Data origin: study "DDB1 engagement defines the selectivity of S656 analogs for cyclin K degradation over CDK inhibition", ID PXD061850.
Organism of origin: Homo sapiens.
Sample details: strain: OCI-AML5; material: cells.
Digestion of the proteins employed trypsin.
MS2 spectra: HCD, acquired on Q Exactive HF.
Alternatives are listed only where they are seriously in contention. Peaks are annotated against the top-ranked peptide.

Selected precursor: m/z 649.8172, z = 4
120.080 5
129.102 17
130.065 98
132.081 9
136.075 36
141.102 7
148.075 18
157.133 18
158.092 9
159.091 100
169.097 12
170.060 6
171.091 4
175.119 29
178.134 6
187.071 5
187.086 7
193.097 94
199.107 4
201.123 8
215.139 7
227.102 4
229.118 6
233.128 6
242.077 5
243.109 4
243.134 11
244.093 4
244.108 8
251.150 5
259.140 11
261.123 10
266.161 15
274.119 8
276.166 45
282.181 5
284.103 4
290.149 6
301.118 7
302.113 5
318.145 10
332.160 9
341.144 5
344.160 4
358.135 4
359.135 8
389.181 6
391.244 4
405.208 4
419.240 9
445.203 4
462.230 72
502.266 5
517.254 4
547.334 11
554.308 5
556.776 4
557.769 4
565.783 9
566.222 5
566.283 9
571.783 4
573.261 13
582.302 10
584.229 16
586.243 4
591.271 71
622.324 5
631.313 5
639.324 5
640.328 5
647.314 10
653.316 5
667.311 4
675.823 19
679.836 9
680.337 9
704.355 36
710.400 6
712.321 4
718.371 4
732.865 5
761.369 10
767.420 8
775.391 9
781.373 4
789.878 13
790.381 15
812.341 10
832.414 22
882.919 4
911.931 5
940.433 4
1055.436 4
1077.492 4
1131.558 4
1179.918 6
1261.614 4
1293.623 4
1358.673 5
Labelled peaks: y(1) +R = 175.119; y(2) +T = 276.166; y(3) +E = 405.208; y(4) +G = 462.230; y(5) +E = 591.271; y(6) +L = 704.355; y(7) +A = 775.391; y(8) +G = 832.414; y(17)^3+ = 653.316; b(2) +[+57.0215]-YP = 318.145; b(3) +A = 389.181; b(4) +L = 502.266; b(5) +H = 639.324; b(6) +K = 767.420; b(11)^2+ = 675.823; b(13)^2+ +ID = 789.878; b(14)^2+ +W = 882.919; y(1)-17 = 158.092; y(2)-17 = 259.140; y(4)-17 = 445.203; y(5)-18 = 573.261; b(11)-17^2+ = 667.311; b(13)-17^2+ = 781.373; a(1) = 193.097; a(2) = 290.149; int PA-28 = 141.102; int PA = 169.097; int EG = 187.071; int PE-28 = 199.107; int DI-28 = 201.123; int LE-28 = 215.139; int PE = 227.102; int DI = 229.118; int NQ = 243.109; int LE = 243.134; int EN = 244.093; int WG = 244.108; int LH = 251.150; int HK = 266.161; int DW-28 = 274.119; int PAL = 282.181; int DW = 302.113; int PEN = 341.144; int NQD = 358.135; int DWG = 359.135; int PALH = 419.240; int PALHK = 547.334; int PENQD = 584.229; imm Y = 136.075; imm W = 159.091; b(13)^2+ M+1 = 790.381
Match: [+57.0215]-YPALHKPENQDIDWGALEGETR (leaning)